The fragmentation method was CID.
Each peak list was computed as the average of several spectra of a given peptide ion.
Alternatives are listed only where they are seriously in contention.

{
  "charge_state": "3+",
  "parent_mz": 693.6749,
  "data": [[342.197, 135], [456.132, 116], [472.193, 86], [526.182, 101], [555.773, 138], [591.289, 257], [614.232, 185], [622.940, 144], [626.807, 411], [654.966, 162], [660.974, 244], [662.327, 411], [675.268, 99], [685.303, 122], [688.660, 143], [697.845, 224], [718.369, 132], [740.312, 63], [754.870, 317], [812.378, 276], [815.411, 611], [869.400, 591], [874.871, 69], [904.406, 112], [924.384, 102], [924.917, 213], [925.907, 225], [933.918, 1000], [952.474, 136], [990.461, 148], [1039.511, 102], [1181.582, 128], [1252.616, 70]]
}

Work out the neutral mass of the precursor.
Multiplying (m/z − 1.00728) by 3 gives a neutral mass of 2078.003 Da.

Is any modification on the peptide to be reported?
Modifications to report: none.

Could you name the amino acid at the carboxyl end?
Lysine (K).

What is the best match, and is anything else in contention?
VLENDNAAAAASHPPQTASSK [0.99]

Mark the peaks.
933.918 y19^2 | 815.411 y8 | 869.400 y18^2 | 662.327 y14^2 | 626.807 y13^2 | 754.870 y16^2 | 812.378 y17^2 | 591.289 y12^2 | 697.845 y15^2 | 924.917 y19-H2O^2 | 990.461 y20^2 | 622.940 y19^3 | 555.773 y11^2 | 952.474 y9 | 342.197 b3 | 718.369 y7 | 1181.582 y12 | 685.303 b6 | 1039.511 y10 | 472.193 internal LEND | 1252.616 y13